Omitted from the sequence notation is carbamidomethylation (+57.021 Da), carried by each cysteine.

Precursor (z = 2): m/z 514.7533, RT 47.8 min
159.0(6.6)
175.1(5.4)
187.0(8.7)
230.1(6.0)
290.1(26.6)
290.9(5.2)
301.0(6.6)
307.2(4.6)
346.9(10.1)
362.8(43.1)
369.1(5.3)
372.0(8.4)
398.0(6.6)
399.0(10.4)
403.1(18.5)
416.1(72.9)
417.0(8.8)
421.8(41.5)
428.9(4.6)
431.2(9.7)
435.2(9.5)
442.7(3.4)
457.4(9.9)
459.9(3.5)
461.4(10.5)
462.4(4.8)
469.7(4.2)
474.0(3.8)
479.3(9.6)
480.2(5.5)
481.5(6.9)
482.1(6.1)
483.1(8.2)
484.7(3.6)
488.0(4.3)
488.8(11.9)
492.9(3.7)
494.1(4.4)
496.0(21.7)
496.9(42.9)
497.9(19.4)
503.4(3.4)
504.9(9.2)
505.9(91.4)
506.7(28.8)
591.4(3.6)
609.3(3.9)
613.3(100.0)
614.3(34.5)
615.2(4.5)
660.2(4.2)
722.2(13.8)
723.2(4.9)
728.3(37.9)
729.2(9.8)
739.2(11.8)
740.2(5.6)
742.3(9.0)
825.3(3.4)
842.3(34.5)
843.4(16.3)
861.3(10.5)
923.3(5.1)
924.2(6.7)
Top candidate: DANDPIIDR
P(correct): 0.99
Also possible: none
Modified residues: none
Chemical formula: C42H69N13O17
Explained intensity: 64%
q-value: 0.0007
Source protein: Uncharacterized protein (PMACD_LOCUS7880, A0A821SVE8)
Peaks accounted for:
159.0 → a(2)
175.1 → y(1)
187.0 → b(2)
290.1 → y(2)
301.0 → b(3)
307.2 → y(5)^2
398.0 → b(4)-H2O
399.0 → b(4)-NH3
403.1 → y(3)
416.1 → b(4)
417.0 → b(4)+i
421.8 → y(7)^2
457.4 → y(8)^2
496.0 → b(5)-NH3
505.9 → parent-H2O^2
609.3 → b(6)-NH3
613.3 → y(5)
614.3 → y(5)+i
722.2 → b(7)-NH3
723.2 → b(7)-NH3+i
728.3 → y(6)
729.2 → y(6)+i
739.2 → b(7)
740.2 → b(7)+i
825.3 → y(7)-NH3
842.3 → y(7)
843.4 → y(7)+i

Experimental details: organism=Pieris rapae rapae. The study characterizes the sperm proteome of the Cabbage White butterfly, comparing fertilizing eupyrene sperm with anucleate apyrene sperm. Sperm morphs were separated by panning from wild-caught adult males, pooled three males per biological replicate (six per morph), and analyzed label-free with technical replicates. Experimental condition: health: wild-caught adult male. Proteins were subjected to digestion with trypsin. Spectra from Orbitrap Fusion Lumos, fragmentation method CID. Expect fragment mass errors of up to 0.5 m/z.